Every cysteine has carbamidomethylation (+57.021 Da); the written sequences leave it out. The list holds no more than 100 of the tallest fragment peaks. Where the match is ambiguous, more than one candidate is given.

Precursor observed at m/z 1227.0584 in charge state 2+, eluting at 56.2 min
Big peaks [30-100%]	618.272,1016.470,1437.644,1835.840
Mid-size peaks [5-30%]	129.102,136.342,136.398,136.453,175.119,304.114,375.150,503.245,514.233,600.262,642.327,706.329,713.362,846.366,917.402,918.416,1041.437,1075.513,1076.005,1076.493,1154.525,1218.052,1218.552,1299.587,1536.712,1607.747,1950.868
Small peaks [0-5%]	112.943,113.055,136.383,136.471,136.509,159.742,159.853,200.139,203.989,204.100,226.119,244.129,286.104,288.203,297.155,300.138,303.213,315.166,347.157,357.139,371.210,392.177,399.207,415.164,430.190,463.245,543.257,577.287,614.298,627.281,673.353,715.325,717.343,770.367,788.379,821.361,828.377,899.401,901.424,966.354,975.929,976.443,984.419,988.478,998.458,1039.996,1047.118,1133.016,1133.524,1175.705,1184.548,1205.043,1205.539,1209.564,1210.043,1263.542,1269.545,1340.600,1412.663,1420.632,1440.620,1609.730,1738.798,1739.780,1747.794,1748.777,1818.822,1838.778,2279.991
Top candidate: TSDAKDPMAVPADLGYDENCKR (0.99)
Modified residues: only the fixed ones; Elemental formula: C101H161N29O38S2; Monoisotopic mass: 2452.0999 Da; Matched intensity: 75%; Bonds covered: 20 of 21; Order not shown by the fragments: T1-S2
Labelled peaks:
175.119,y1
200.139,int(AK)
244.129,int(KD)
286.104,b3-H2O
300.138,int(PMA)
303.213,y2
304.114,b3
315.166,int(DAK)
347.157,a4
357.139,b4-H2O
375.150,b4
399.207,int(PMAV)
415.164,int(DPMA)
430.190,int(DAKD)
463.245,y3
503.245,b5
577.287,y4
600.262,b6-H2O
618.272,b6
706.329,y5
715.325,b7
821.361,y6
846.366,b8
917.402,b9
918.416,y16++
975.929,y17++
984.419,y7
988.478,a10
998.458,b10-H2O
1016.470,b10
1041.437,y8
1133.016,y20++
1133.524,y20++ iso1
1154.525,y9
1218.052,precursor-H2O++
1218.552,precursor-NH3++
1269.545,y10
1299.587,b13
1340.600,y11
1412.663,b14
1437.644,y12
1536.712,y13
1607.747,y14
1738.798,y15
1747.794,b17
1818.822,y16-NH3
1835.840,y16
1950.868,y17

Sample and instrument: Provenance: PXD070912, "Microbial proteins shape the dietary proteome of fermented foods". Conditions of this sample: material: tempeh; extract: SDS lysate, S-Trap tryptic peptides. The peptides result from digestion with trypsin. Acquisition: HCD on Orbitrap Exploris 480.